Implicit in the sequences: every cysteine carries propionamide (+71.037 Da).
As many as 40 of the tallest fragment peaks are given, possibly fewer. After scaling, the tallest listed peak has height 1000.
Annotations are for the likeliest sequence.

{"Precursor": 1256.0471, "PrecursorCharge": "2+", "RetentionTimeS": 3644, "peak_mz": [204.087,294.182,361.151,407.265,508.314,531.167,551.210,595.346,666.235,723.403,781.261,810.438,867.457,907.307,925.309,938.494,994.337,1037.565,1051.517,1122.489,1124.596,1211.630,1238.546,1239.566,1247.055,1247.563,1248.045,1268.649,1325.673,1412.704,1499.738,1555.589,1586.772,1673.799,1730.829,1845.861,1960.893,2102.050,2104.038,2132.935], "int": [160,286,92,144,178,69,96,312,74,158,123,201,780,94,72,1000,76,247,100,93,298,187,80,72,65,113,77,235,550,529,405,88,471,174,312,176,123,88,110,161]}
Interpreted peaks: y2 +FK at 294.182; y3 +L at 407.265; y4 +T at 508.314; y5 +S at 595.346; y6 +Q at 723.403; y7 +S at 810.438; y8 +G at 867.457; y9 +A at 938.494; y10 +V at 1037.565; y11 +S at 1124.596; y12 +S at 1211.630; y13 +G at 1268.649; y14 +G at 1325.673; y15 +S at 1412.704; y16 +S at 1499.738; y17 +S at 1586.772; y18 +S at 1673.799; y19 +G at 1730.829; y20 +D at 1845.861; y23 +GDD at 2132.935; b5 at 551.210; b6 +D at 666.235; b7 +D at 781.261; y24-NH3++ at 1122.489; b3-H2O at 361.151; b9-H2O at 907.307; b10-H2O at 994.337; b17-H2O at 1555.589
Candidate: YSQGDDDGSSSSGGSSVAGSQSTLFK, confident
PTMs: none | Formula: C101H155N29O46 | Calculated mass: 2510.0681 Da | Matched intensity: 87% | Bonds covered: 21 of 25 | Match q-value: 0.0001 | From protein: SUN domain-containing protein 2 (SUN2, Q9UH99) | Order taken from the database: Y1-Q3, G4-D5, F25-K26

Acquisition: Sample source (organism): Homo sapiens. Peptides were generated by digestion with trypsin. The peptide ions were fragmented by HCD; the mass spectrometer was Q Exactive HF.